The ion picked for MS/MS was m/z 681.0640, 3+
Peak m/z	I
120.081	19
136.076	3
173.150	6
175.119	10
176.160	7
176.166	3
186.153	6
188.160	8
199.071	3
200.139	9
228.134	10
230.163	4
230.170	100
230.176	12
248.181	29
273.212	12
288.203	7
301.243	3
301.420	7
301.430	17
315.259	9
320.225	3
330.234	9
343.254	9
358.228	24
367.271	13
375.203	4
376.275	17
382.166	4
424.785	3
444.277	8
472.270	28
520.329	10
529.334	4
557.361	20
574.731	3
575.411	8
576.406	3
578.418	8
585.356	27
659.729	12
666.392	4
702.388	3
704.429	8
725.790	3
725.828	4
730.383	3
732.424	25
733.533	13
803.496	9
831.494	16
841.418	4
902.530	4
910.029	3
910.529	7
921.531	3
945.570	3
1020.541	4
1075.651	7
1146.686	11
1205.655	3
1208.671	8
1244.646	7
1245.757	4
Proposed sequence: [+229.1629]-QNLFVAGM[+15.9949]SDK[+229.1629]K[+229.1629]
Probability correct: 99%
Other candidates: none in contention
Formula: C82[13C]12H156N19[15N]3O25S
Monoisotopic mass: 2040.1646 Da
Error: +2.7 ppm
Matched intensity: 61%
Backbone bonds with an ion: 9 of 11
Species: Mus musculus
Peaks accounted for: F immonium 120.08, VAG internal 228.13, tag ion 230.17, a1 330.23, b1 358.23, y2(2+) 367.27, NLF internal 375.20, y1 376.28, y3(2+) 424.79, a2 444.28, b2 472.27, a3 557.36, b3 585.36, precursor-CH4SO(3+) 659.73, a4 704.43, b4 732.42, y2 733.53, a5 803.50, b5 831.49, b6 902.53, y6-CH4SO 1075.65, y7-CH4SO 1146.69, b10-CH4SO 1244.65, y8-CH4SO 1245.76

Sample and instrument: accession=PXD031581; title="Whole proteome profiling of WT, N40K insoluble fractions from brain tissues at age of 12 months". Source organism: Mus musculus. Conditions of this sample: run type: fraction series; material: hippocampus; time: 12 months of age; extract: RIPA-insoluble fraction (8 M urea, 2% SDS); tmt mix: wild type and N40K transgenic; fraction: 29. Proteolysis: trypsin. Which instrument and fragmentation? Q Exactive HF and HCD.